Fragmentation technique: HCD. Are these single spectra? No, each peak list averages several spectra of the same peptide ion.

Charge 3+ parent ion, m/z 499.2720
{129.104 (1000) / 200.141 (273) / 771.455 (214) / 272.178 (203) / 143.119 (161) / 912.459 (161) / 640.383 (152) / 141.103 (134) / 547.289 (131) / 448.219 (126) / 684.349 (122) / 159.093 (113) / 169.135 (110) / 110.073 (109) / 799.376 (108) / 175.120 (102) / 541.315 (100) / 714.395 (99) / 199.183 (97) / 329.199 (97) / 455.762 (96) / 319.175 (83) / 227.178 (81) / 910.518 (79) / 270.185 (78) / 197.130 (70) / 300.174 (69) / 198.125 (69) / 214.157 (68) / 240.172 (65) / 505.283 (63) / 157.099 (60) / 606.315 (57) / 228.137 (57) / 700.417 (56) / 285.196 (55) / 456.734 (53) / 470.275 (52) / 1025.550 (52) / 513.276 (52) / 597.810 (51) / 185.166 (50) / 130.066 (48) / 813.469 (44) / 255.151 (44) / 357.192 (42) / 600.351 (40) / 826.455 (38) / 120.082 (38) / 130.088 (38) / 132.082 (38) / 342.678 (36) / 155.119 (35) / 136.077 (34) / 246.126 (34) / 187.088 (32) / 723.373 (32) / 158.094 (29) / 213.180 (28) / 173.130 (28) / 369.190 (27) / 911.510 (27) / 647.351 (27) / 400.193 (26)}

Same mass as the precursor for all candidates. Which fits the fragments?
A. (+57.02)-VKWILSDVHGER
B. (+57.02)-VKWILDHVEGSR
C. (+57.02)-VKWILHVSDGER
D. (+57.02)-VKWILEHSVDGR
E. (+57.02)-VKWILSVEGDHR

B
Matched b and y ions: 10 for A, 15 for B, 10 for C, 11 for D and 10 for E.

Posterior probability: 95%
Explained peaks:
mz,ion
129.104,a1
272.178,int(WI-CO)
912.459,y8
547.289,y5
448.219,y4
684.349,y6
159.093,immonium W
110.073,immonium H
799.376,y7
175.120,y1
199.183,int(IL-CO)
319.175,y3
227.178,int(IL)
300.174,int(WI)
157.099,b1
606.315,y10++
285.196,b2
456.734,y8++
1025.550,y9
513.276,y9++
597.810,y10-NH3++
342.678,y6++
158.094,y1-NH3
400.193,y7++